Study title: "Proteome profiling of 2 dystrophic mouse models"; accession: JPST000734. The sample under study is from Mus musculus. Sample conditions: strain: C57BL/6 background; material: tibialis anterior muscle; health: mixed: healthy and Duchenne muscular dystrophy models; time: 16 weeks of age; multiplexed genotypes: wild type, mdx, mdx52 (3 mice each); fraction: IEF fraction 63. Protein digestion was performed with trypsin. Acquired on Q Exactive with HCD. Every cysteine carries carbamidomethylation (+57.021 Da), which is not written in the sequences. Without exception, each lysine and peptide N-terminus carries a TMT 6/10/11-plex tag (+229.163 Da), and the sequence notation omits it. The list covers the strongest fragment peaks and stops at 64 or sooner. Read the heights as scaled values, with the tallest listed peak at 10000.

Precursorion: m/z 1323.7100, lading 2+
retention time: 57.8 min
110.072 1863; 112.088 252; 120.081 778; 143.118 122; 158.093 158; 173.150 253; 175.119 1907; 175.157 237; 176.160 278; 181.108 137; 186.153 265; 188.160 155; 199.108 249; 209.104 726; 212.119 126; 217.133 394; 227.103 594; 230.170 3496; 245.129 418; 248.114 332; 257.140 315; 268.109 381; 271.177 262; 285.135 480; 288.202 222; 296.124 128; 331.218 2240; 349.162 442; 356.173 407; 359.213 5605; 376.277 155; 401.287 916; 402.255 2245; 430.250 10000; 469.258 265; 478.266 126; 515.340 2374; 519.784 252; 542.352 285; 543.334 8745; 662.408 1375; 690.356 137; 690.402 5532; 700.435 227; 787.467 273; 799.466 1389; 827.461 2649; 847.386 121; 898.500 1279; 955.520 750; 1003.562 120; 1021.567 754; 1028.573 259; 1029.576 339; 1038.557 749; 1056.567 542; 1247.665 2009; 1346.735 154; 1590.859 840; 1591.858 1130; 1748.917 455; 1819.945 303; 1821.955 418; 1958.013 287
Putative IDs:
1. EAIFHAGTPFVPESFSGLELLR | 99%
Error: -0.1 ppm; Explained intensity: 93%; Cleavages seen: 16 of 21; Source protein: Myozenin-3 (Myoz3, Q8R4E4); Position in protein: 202-223; Neutral mass: 2645.405 Da
Explained peaks:
m/z 175.119: y1
m/z 288.202: y2
m/z 401.287: y3
m/z 700.435: y6
m/z 787.467: y7
m/z 1021.567: y9
m/z 1247.665: y11
m/z 1346.735: y12
m/z 1590.859: y14
m/z 1748.917: y16
m/z 1819.945: y17
m/z 359.213: b1
m/z 430.250: b2
m/z 543.334: b3
m/z 690.402: b4
m/z 827.461: b5
m/z 898.500: b6
m/z 955.520: b7
m/z 1056.567: b8
m/z 158.093: y1-NH3
m/z 271.177: y2-NH3
m/z 1003.562: y9-H2O
m/z 1038.557: b8-H2O
m/z 331.218: a1
m/z 402.255: a2
m/z 515.340: a3
m/z 662.408: a4
m/z 799.466: a5
m/z 1028.573: a8
m/z 181.108: internal HA-CO
m/z 199.108: internal TP
m/z 209.104: internal HA
m/z 217.133: internal PF-CO
m/z 227.103: internal PE
m/z 245.129: internal PF
m/z 257.140: internal FH-CO
m/z 285.135: internal FH
m/z 356.173: internal FHA
m/z 469.258: internal AIFH
m/z 110.072: Imm-H
m/z 112.088: Imm-R-NH3
m/z 120.081: Imm-F
m/z 230.170: intact tag
m/z 1591.858: y14+i